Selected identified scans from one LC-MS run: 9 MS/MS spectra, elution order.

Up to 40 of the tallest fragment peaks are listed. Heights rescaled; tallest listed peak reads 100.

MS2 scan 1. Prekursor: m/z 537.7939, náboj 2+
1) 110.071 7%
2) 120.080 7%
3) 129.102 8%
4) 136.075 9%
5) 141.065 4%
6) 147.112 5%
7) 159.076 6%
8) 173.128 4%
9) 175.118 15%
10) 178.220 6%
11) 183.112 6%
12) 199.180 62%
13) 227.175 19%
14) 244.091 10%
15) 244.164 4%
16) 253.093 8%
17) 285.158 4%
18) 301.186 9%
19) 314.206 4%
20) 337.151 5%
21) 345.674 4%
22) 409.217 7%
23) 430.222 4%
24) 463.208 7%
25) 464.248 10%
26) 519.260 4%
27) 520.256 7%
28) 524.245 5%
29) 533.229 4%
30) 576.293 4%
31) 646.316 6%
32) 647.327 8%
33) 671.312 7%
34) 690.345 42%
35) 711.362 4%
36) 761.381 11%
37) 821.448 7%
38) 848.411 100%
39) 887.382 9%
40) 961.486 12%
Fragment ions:
y1 +K	147.112
y2 +P	244.164
y3 +G	301.186
y4 +Y	464.248
y6 +PE	690.345
y6 2+	345.674
y7 +A	761.381
y8 +S	848.411
y9 +L	961.486
b2 +LL	227.175
b3 +S	314.206
y1-H2O	129.102
a2	199.180
int. SA-H2O	141.065
int. SA	159.076
Imm-Y	136.075
Best candidate: LLSAPEYGPK
Estimated confidence: 0.99
Other contenders: none
Monoisotopic mass: 1073.5757 Da
Precursor mass error: -2.3 ppm
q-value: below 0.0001

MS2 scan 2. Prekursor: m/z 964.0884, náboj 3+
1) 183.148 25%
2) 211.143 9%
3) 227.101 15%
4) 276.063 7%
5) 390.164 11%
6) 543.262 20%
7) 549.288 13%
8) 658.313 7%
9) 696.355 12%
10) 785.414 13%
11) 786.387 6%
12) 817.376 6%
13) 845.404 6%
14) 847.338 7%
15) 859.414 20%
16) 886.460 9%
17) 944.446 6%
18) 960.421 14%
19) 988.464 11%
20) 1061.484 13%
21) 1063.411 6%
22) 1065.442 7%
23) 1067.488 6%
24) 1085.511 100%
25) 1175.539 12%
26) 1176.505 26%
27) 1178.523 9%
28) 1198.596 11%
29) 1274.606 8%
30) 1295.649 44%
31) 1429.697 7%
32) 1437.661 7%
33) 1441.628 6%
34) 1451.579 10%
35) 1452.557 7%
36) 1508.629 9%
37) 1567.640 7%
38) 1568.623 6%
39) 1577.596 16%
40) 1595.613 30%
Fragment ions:
y5	549.288
y6 +F	696.355
y7 +Y	859.414
y8 +E	988.464
y9 +P	1085.511
y9 2+	543.262
y10 +L	1198.596
y11 +P	1295.649
b7	845.404
b8 +D	960.421
b9 +T	1061.484
b10 +D	1176.505
b12 +C(cam)D	1451.579
b14 +GS	1595.613
y9-H2O	1067.488
b14-H2O	1577.596
int. PL-CO	183.148
int. PL	211.143
int. PE	227.101
int. DC(cam)	276.063
int. PEY	390.164
Best candidate: LSEERTEDTDC(cam)DGSPLPEYFTEATK
Estimated confidence: 0.99
Other contenders: none
Monoisotopic mass: 2889.2498 Da
Precursor mass error: -2.2 ppm
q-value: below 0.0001

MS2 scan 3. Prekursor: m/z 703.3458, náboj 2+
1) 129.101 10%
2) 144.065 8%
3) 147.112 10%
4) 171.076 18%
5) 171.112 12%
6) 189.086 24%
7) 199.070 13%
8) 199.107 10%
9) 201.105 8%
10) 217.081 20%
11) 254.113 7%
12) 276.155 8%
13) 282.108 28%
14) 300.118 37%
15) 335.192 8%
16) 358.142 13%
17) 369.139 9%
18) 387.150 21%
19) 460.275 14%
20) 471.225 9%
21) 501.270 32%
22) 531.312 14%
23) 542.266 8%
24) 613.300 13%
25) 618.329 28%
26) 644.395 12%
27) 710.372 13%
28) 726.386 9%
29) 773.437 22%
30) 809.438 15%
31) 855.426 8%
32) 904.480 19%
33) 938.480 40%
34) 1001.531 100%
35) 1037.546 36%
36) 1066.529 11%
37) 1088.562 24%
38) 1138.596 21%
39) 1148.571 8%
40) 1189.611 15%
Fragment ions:
y1 +K	147.112
y2 +E	276.155
y4 +AL	460.275
y5 +A	531.312
y6 +L	644.395
y7 +E	773.437
y8 +M	904.480
y9 +P	1001.531
y9 2+	501.270
y10 +S	1088.562
y11 +T	1189.611
b2 +DT	217.081
y1-H2O	129.101
b2-H2O	199.070
b3-H2O	300.118
b4-H2O	387.150
a2	189.086
int. PME	358.142
int. PMEL	471.225
int. PMELA	542.266
int. PMELAA	613.300
Best candidate: DTTSPMELAALEK
Estimated confidence: 0.99
Other contenders: none
Monoisotopic mass: 1404.6806 Da
Precursor mass error: -2.6 ppm
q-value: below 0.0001

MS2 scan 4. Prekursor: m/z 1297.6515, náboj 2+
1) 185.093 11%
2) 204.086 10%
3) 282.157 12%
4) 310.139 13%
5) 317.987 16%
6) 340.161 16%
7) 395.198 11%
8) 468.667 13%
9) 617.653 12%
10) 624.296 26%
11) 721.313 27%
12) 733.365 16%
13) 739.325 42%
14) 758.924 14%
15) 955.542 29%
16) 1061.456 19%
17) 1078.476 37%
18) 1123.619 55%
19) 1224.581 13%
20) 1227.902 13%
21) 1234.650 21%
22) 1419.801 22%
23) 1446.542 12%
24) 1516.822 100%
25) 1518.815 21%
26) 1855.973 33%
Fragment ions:
y8	955.542
y10 +PA	1123.619
y14	1516.822
y14 2+	758.924
y17 +PQN	1855.973
b3 +DPP	310.139
b7	739.325
b10 +PQN	1078.476
y11-NH3	1234.650
b7-H2O	721.313
b10-NH3	1061.456
a2	185.093
int. PQN	340.161
int. PPAETQ	624.296
Best candidate: DPPAETQPQNPPAQPAPNAWQVIK
Estimated confidence: 0.90
Other contenders: none
Monoisotopic mass: 2593.2925 Da
Precursor mass error: -1.6 ppm
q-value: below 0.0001

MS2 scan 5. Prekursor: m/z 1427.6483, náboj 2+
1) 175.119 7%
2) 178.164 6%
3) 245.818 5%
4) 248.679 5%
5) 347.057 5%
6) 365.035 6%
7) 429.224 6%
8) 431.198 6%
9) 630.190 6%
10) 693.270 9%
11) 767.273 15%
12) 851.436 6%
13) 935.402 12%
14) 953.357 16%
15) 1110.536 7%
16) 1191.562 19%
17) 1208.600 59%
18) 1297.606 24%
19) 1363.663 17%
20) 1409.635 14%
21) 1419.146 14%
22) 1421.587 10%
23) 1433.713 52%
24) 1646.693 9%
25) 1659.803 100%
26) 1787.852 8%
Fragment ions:
y1 +R	175.119
y8	851.436
y11 +PPY	1208.600
y13 +PQ	1433.713
y15 +PE	1659.803
y20 2+	1191.562
y22 2+ +PD	1297.606
b6	767.273
b7 +W	953.357
b11	1421.587
b13 +PQ	1646.693
prec-NH3 2+	1419.146
int. WNK	429.224
int. PDMYW	693.270
Best candidate: MEPDMYWNKPEPQPPYTAASAQFR
Estimated confidence: 0.90
Other contenders: none
Monoisotopic mass: 2853.2891 Da
Precursor mass error: -2.5 ppm
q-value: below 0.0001

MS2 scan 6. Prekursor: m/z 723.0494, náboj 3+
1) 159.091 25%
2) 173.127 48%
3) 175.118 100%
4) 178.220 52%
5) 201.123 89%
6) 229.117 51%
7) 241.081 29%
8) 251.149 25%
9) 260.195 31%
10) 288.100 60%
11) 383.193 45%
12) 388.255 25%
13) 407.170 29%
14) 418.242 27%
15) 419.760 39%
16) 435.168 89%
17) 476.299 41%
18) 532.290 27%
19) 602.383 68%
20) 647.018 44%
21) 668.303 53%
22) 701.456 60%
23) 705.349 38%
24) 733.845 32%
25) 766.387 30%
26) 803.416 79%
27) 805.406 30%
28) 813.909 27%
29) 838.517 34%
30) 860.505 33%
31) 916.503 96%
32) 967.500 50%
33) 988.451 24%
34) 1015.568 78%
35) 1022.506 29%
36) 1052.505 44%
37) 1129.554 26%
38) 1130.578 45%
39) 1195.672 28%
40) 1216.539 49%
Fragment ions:
y2 +LK	260.195
y4 +GA	388.255
y6 +IT	602.383
y7 +V	701.456
y8 +H	838.517
y8 2+	419.760
y9 2+ +I	476.299
y11 +ED	1195.672
b2 +LD	229.117
b10	1216.539
b12 2+ +IH	733.845
a2	201.123
Imm-W	159.091
Best candidate: LDLNDSKWEDIHVITGALK
Estimated confidence: 0.90
Other contenders: none
Monoisotopic mass: 2166.1321 Da
Precursor mass error: -2.6 ppm
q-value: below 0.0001

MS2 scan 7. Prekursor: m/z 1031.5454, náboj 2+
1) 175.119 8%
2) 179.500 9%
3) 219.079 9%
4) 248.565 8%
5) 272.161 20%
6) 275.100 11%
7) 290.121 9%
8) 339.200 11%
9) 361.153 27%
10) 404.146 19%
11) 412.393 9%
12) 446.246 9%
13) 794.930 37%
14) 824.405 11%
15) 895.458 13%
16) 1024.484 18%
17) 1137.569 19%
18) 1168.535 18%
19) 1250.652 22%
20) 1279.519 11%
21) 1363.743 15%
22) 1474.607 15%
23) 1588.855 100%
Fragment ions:
y6	824.405
y7 +A	895.458
y8 +E	1024.484
y9 +L	1137.569
y10 +L	1250.652
y11 +L	1363.743
y14 +PGA	1588.855
y14 2+	794.930
b3 +IAS	272.161
int. SM	219.079
int. PGAL	339.200
int. ASMA	361.153
Best candidate: IASMAPGALLLEAQKEYEK
Estimated confidence: 0.90
Other contenders: none
Monoisotopic mass: 2061.0816 Da
Precursor mass error: -2.6 ppm
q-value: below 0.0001

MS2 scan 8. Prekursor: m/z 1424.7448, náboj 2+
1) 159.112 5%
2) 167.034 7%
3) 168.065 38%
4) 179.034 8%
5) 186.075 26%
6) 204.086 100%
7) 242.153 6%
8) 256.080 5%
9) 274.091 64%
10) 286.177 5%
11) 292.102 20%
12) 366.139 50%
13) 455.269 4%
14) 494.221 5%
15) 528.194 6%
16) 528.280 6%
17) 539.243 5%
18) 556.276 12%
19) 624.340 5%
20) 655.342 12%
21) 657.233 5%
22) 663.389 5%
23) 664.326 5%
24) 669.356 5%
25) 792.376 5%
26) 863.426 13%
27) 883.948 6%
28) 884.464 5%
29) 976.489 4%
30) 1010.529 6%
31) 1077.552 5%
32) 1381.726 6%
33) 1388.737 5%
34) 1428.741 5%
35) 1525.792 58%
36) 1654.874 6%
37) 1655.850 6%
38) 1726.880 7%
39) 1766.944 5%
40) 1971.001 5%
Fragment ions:
y7	664.326
y8 +Q	792.376
y9 +A	863.426
y10 +I	976.489
y14	1428.741
y15 +P	1525.792
b2 +IQ	242.153
b5 +ENA	556.276
b6 +L	669.356
b9 +PLM	1010.529
b5-NH3	539.243
a5	528.280
int. LPLM	455.269
Best candidate: IQENALPLMLAEPPQNLIAQSQSGTGK
Estimated confidence: 0.90
Other contenders: none
Monoisotopic mass: 2847.4800 Da
Precursor mass error: -1.8 ppm
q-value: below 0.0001

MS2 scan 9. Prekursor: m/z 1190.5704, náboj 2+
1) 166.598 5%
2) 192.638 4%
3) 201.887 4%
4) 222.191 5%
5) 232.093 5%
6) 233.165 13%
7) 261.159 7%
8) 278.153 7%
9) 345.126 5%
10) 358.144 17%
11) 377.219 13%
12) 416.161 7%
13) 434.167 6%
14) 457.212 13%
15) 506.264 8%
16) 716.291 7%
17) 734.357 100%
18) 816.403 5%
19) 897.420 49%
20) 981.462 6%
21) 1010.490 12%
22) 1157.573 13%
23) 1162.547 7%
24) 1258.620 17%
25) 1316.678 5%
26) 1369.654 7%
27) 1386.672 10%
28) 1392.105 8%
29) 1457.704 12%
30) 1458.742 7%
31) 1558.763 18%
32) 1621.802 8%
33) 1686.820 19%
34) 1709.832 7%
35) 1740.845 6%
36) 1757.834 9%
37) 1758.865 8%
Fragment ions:
y2 +MK	278.153
y3 +V	377.219
y4 +E	506.264
y6 +PM	734.357
y7 +Y	897.420
y9 +FI	1157.573
y10 +T	1258.620
y11 +Q	1386.672
y12 +A	1457.704
y13 +T	1558.763
y15 +GA	1686.820
b2 +FI	261.159
y11-NH3	1369.654
y16-NH3	1740.845
a2	233.165
int. SGS	232.093
int. PME	358.144
int. PMEV	457.212
Best candidate: FISGSMAGATAQTFIYPMEVMK
Estimated confidence: 0.99
Other contenders: none
Monoisotopic mass: 2379.1313 Da
Precursor mass error: -2.1 ppm
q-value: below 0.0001

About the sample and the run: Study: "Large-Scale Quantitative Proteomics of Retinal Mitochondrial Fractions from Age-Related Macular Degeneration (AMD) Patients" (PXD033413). The sample was taken from Homo sapiens. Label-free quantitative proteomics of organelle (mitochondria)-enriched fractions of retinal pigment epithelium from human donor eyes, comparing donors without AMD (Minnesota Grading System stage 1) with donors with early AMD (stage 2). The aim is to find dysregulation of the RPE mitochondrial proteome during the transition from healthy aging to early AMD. Conditions of this sample: material: retinal pigment epithelium, organelle-enriched fraction; clinical group: no AMD (Minnesota Grading System stage 1). The protein sample was treated with trypsin for digestion. The data come from Orbitrap Fusion Lumos.